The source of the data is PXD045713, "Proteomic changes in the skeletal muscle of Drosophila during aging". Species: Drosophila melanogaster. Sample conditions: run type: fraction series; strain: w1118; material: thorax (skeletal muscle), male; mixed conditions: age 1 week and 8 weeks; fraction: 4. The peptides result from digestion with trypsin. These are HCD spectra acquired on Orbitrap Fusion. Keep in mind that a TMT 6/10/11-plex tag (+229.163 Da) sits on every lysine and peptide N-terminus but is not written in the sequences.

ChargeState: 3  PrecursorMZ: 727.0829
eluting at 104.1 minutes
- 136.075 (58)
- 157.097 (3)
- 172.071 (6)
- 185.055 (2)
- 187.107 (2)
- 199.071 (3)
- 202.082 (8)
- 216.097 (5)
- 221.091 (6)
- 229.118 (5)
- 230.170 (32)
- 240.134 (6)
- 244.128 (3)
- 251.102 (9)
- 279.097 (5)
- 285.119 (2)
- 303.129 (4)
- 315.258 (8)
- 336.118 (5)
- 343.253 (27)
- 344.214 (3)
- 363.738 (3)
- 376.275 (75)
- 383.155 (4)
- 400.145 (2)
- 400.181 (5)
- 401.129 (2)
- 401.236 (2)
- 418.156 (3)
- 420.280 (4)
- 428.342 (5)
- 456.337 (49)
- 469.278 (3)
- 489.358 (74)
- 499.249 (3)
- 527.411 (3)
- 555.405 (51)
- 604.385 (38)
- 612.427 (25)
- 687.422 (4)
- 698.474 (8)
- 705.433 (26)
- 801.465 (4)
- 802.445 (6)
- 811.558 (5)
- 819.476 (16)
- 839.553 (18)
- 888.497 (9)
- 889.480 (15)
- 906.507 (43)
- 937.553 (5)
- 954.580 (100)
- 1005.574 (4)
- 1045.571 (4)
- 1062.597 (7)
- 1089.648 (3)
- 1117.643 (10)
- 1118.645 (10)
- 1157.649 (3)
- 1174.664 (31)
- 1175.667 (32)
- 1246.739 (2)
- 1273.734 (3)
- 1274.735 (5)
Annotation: {"376.275": "y1 +K", "489.358": "y2 +I", "604.385": "y3 +D", "705.433": "y4 +T", "819.476": "y5 +N", "906.507": "y6 +S", "1005.574": "y7 +V", "1062.597": "y8 +G", "343.253": "b1 +L", "456.337": "b2 +I", "555.405": "b3 +V", "612.427": "b4 +G", "839.553": "b6 +NL", "954.580": "b7 +D", "1117.643": "b8 +Y", "1174.664": "b9 +G", "1273.734": "b10 +V", "687.422": "y4-H2O", "344.214": "y4-H2O++", "801.465": "y5-H2O", "802.445": "y5-NH3", "401.236": "y5-H2O++", "888.497": "y6-H2O", "889.480": "y6-NH3", "1045.571": "y8-NH3", "937.553": "b7-NH3", "315.258": "a1", "428.342": "a2", "527.411": "a3", "811.558": "a6", "1089.648": "a8", "157.097": "VG internal", "172.071": "GN internal", "187.107": "VS internal", "202.082": "SN internal", "216.097": "NT internal", "221.091": "YG internal", "229.118": "LD internal", "244.128": "GVS internal", "251.102": "DY-CO internal", "279.097": "DY internal", "285.119": "SNT-H2O internal", "303.129": "SNT internal", "336.118": "DYG internal", "400.181": "GNLD internal", "418.156": "SNTD internal", "136.075": "imm Y", "230.170": "cleaved tag", "1118.645": "b8 isotope", "1175.667": "b9 isotope"}
Proposed peptide: LIVGNLDYGVSNTDIK
Match confidence: confident
Modifications: only the fixed ones
Mass error: -1.5 ppm
Share of listed intensity explained: 95%
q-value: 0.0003
Protein match: LD24793p (Ref1, Q9V3E7)
Protein positions: 111-126
Protein's organism: Drosophila melanogaster